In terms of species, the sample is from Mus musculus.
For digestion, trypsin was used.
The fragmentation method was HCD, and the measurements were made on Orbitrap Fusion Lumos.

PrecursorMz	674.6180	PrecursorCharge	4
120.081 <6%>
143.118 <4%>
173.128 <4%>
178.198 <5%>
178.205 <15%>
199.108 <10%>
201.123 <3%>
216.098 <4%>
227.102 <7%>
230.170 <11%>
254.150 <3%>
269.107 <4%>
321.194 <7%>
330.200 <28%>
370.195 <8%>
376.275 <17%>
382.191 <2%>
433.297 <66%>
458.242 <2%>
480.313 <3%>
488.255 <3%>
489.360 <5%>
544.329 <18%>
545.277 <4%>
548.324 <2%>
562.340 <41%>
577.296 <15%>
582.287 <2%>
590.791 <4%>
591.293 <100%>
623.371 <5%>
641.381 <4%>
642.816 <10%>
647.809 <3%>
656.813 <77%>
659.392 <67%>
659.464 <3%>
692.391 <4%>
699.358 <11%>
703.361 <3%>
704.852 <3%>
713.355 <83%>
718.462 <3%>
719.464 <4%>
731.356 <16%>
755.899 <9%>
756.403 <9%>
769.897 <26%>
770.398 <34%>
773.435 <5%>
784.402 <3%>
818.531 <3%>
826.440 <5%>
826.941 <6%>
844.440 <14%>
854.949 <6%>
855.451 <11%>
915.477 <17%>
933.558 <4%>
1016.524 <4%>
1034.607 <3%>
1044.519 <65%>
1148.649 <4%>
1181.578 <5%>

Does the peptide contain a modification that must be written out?
Yes (a TMT 6/10/11-plex tag on the N-terminus and a TMT 6/10/11-plex tag on K20).

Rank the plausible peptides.
1. (+229.16)-EEGWLAEHMLILGITNPEGK(+229.16) 0.99

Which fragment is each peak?
internal PE-CO = 199.108, internal TN = 216.098, internal PE = 227.102, intact tag = 230.170, internal HM = 269.107, y(4)-H2O²⁺ = 321.194, y(4)²⁺ = 330.200, y(1) = 376.275, internal HML = 382.191, y(2) = 433.297, b(2) = 488.255, y(3)-H2O = 544.329, b(3) = 545.277, y(3) = 562.340, b(8)-H2O²⁺ = 582.287, b(8)²⁺ = 591.293, y(4)-H2O = 641.381, b(9)-H2O²⁺ = 647.809, b(9)²⁺ = 656.813, y(4) = 659.392, a(4) = 703.361, b(10)²⁺ = 713.355, b(4) = 731.356, y(5)-NH3 = 756.403, b(11)²⁺ = 769.897, b(11)²⁺+i = 770.398, y(5) = 773.435, b(12)²⁺ = 826.440, b(12)²⁺+i = 826.941, b(5) = 844.440, b(13)²⁺ = 854.949, b(13)²⁺+i = 855.451, b(6) = 915.477, a(7) = 1016.524, b(7) = 1044.519, b(8) = 1181.578

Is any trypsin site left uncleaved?
No site was missed.

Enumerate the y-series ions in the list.
y1, y2, y3, y4 and y5.

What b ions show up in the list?
b2, b3, b4, b5, b6, b7, b8, b9, b10, b11, b12 and b13.

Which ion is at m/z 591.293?
The signal at m/z 591.293 corresponds to b(8)²⁺, namely the first 8 residues (EEGWLAEH), charge 2+.